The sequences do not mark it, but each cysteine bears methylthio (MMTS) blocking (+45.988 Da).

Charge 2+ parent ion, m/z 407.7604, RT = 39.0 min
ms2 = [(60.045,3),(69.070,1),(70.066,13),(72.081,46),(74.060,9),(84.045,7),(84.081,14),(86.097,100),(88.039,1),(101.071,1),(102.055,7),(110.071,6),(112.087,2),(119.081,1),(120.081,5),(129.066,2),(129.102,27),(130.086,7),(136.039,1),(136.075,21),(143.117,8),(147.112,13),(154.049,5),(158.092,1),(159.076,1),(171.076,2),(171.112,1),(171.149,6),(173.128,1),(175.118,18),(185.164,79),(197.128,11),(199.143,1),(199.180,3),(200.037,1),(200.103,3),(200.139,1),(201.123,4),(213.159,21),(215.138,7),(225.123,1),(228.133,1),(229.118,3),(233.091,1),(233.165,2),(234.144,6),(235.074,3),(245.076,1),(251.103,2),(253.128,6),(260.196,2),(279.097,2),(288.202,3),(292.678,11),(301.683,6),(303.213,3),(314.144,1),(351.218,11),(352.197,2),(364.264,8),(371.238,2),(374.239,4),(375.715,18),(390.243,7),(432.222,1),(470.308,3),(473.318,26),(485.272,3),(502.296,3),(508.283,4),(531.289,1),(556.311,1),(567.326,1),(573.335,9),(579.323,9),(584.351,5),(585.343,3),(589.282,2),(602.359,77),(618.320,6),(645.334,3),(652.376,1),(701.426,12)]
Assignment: LVEGLKR [secure]
Modified residues: none
Calculated monoisotopic mass: 813.5072 Da
Mass error: -1.2 ppm
Matched intensity: 63%
Cleavages seen: 5 of 6
Protein match: Elongation factor 2 (EFT1, P32324)
Protein's organism: Saccharomyces cerevisiae
Ions assigned:
- 72.081: immonium V
- 84.045: immonium E-H2O
- 84.081: immonium K-NH3
- 86.097: immonium L/I
- 102.055: immonium E
- 112.087: immonium R-NH3
- 143.117: int(GL-CO)
- 158.092: y1-NH3
- 171.112: int(GL)
- 175.118: y1
- 185.164: a2
- 201.123: int(VE-CO)
- 213.159: b2
- 229.118: int(VE)
- 292.678: y5-H2O++
- 301.683: y5++
- 303.213: y2
- 351.218: y6++
- 473.318: y4
- 584.351: y5-H2O
- 602.359: y5
- 701.426: y6

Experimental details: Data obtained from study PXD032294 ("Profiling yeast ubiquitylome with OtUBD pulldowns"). Source species: Saccharomyces cerevisiae. The sample: material: whole cell lysate, affinity pulldown eluate; medium: YPD; time: mid-exponential phase. Proteins were subjected to digestion with trypsin. Tandem mass spectra were obtained on Q Exactive.